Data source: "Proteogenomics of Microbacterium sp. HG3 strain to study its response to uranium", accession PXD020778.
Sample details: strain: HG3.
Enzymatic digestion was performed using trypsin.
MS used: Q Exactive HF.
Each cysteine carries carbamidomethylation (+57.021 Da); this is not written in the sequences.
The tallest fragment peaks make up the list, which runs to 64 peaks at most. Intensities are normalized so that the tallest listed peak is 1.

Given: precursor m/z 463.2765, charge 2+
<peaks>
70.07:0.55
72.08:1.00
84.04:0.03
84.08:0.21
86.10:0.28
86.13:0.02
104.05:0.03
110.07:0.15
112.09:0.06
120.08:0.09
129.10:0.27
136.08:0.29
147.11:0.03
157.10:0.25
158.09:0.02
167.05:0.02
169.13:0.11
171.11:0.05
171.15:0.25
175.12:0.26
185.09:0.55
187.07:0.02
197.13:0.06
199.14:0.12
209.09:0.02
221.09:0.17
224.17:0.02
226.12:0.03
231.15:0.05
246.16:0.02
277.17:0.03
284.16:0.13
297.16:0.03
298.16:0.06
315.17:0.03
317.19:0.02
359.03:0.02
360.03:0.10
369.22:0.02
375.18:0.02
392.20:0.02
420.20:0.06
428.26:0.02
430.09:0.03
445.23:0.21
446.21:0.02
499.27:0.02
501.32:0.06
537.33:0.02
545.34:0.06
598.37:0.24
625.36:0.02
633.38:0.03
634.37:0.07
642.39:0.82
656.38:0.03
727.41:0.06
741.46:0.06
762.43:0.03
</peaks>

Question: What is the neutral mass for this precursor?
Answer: 924.538 Da, the result of (m/z minus 1.00728) times 2.

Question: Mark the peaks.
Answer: 70.07 imm P, 72.08 imm V, 86.10 imm L/I, 112.09 imm R-NH3, 157.10 a2, 158.09 y1-NH3, 169.13 int. PV-CO, 175.12 y1, 185.09 b2, 197.13 int. PV, 284.16 b3, 369.22 int. PGTL, 545.34 y5, 625.36 y6-NH3, 642.39 y6, 741.46 y7

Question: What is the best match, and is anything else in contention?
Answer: SPVPGTLVR, probability 0.95

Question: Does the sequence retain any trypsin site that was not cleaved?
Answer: The peptide contains none.

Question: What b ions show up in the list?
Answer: b2 and b3.

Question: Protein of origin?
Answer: biotin carboxylase (F6W70_11620, A0AAD3X0K8, Microbacterium maritypicum), residues 516 to 524 (other genes whose proteins hold it: 1).